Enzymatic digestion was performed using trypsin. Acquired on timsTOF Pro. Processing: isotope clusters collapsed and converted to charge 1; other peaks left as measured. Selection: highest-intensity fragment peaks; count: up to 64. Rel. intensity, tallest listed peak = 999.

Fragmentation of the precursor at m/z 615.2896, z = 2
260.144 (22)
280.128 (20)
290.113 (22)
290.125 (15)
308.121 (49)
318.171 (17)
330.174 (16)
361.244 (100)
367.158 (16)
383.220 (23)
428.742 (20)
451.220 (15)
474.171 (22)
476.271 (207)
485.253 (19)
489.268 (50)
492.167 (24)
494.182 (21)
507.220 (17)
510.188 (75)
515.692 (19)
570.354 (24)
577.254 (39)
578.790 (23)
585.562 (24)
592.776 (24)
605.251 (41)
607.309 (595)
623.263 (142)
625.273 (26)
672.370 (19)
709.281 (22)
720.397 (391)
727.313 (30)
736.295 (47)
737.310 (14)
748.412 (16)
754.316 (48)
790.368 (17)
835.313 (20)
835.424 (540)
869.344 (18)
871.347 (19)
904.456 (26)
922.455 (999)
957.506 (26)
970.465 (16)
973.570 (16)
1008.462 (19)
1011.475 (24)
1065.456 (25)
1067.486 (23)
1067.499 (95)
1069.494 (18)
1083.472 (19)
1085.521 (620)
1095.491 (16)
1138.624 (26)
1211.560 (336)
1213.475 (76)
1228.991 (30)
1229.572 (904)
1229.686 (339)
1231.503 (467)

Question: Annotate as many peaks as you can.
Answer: 361.244 y2 +K[+86.0368]K, 476.271 y3 +D, 607.309 y4 +M, 720.397 y5 +L, 835.424 y6 +D, 922.455 y7 +S, 1085.521 y8 +Y, 308.121 b3 +GSY, 510.188 b5 +SD, 623.263 b6 +L, 754.316 b7 +M, 869.344 b8 +D, 1083.472 b9 +K[+86.0368], 904.456 y7-H2O, 1067.499 y8-H2O, 290.113 b3-H2O, 492.167 b5-H2O, 605.251 b6-H2O, 736.295 b7-H2O, 1065.456 b9-H2O, 280.128 a3, 1229.572 precursor

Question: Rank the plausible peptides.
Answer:
  GSYSDLMDK[+86.0368]K - probable